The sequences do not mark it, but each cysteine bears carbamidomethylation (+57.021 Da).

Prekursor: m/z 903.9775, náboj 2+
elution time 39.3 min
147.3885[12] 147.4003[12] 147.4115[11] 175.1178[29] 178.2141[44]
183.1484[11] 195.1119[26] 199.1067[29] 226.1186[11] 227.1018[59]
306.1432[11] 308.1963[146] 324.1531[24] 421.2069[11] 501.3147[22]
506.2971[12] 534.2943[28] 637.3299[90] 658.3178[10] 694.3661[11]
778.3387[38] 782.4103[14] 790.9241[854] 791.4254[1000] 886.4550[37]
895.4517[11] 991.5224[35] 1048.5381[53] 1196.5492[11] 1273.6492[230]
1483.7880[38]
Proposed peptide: PEPPLPQGPYTEGVLGR [probable, 90%]
PTMs: none | Formula: C82H127N21O25 | Monoisotopic mass: 1805.9312 Da | Error: +5.1 ppm | Intensity explained: 93% | Bond coverage: 8 of 16 | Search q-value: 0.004 | Measured neutral mass: 1805.940 Da | Peptide ends: one end was not made by the enzyme | Order not fixed by the main ion series: P1-E2, P6-Q7, P9-E12, G13-G16
Labelled peaks: 175.1178 -> y1, 195.1119 -> int. PP, 199.1067 -> a2, 226.1186 -> int. PQ, 227.1018 -> b2, 306.1432 -> b3-H2O, 308.1963 -> int. PPL, 324.1531 -> b3, 421.2069 -> b4, 501.3147 -> y5, 506.2971 -> a5, 534.2943 -> b5, 637.3299 -> y12^2, 782.4103 -> y15-NH3^2, 790.9241 -> y15^2, 791.4254 -> y15^2 13C, 895.4517 -> precursor-NH3^2, 991.5224 -> y9, 1048.5381 -> y10, 1273.6492 -> y12, 1483.7880 -> y14

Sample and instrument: Recorded for this sample: run type: standard; material: synthetic tryptic peptide pool. Run on Orbitrap Fusion ETD, fragmented with HCD. The sample consists of synthetic peptides.